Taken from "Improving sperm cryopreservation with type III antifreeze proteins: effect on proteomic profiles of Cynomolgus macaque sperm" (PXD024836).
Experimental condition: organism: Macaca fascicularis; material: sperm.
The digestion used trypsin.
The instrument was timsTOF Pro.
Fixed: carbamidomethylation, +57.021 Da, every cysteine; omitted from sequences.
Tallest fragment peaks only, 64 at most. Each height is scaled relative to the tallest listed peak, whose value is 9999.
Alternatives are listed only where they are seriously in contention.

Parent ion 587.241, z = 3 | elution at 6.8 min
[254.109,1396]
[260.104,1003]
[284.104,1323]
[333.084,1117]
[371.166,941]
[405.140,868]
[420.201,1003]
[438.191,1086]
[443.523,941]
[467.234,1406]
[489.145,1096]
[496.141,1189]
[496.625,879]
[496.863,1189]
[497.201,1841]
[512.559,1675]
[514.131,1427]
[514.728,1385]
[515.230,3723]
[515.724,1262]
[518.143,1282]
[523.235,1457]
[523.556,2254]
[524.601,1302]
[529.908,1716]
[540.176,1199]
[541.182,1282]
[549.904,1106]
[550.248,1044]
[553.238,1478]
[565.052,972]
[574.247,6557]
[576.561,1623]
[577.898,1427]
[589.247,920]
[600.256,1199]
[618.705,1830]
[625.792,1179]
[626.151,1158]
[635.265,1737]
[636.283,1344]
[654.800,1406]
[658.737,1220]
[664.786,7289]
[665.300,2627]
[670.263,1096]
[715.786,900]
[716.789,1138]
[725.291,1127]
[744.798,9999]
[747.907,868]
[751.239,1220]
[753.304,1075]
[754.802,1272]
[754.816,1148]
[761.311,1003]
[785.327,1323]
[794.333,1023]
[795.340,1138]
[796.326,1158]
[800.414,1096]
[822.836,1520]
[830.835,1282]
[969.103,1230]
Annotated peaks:
y3	420.20
y6	761.31
y8++	514.73
y10++	664.79
y11++	744.80
y12++	794.33
y13++	822.84
y9-H2O++	574.25
y12-H2O++	785.33
b3-H2O	254.11
Matches: {"DGVCYHQ(-nh3)RPDENMR": "35%"}